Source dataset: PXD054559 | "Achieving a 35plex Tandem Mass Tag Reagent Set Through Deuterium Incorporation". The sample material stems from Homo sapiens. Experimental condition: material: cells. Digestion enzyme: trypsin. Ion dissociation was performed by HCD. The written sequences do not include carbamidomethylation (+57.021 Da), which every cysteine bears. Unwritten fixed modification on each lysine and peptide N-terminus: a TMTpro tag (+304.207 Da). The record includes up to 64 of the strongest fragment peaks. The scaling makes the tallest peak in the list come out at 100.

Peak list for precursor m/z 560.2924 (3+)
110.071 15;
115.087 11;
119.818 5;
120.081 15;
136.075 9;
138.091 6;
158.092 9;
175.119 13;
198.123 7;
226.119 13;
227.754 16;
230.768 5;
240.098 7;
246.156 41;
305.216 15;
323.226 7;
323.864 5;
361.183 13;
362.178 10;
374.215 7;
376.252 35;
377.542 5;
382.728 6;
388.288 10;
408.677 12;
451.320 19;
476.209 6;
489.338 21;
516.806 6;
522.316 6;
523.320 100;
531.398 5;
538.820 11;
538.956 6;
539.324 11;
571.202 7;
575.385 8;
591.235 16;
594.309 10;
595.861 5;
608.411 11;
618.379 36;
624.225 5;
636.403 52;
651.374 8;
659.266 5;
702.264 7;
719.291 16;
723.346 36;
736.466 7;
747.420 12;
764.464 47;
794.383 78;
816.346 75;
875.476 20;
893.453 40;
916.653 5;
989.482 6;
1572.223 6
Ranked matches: {"AFIQVPQDDDAR": "90%"}
Share of listed intensity explained: 51%
Backbone bonds with an ion: 11 of 11
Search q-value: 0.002
Source protein: Staphylococcal nuclease domain-containing protein 1 (SND1, Q7KZF4)
Neutral mass: 1677.855 Da
Termini: one end was not made by the enzyme
Peak labels: 175.119 = y1 +R, 246.156 = y2 +A, 361.183 = y3 +D, 476.209 = y4 +D, 591.235 = y5 +D, 719.291 = y6 +Q, 816.346 = y7 +P, 408.677 = y7^2, 376.252 = b1 +A, 523.320 = b2 +F, 636.403 = b3 +I, 764.464 = b4 +Q, 158.092 = y1-NH3, 702.264 = y6-NH3, 608.411 = a3, 736.466 = a4, 198.123 = internal PQ-CO, 226.119 = internal PQ, 571.202 = internal PQDDD, 120.081 = immonium F, 305.216 = tag ion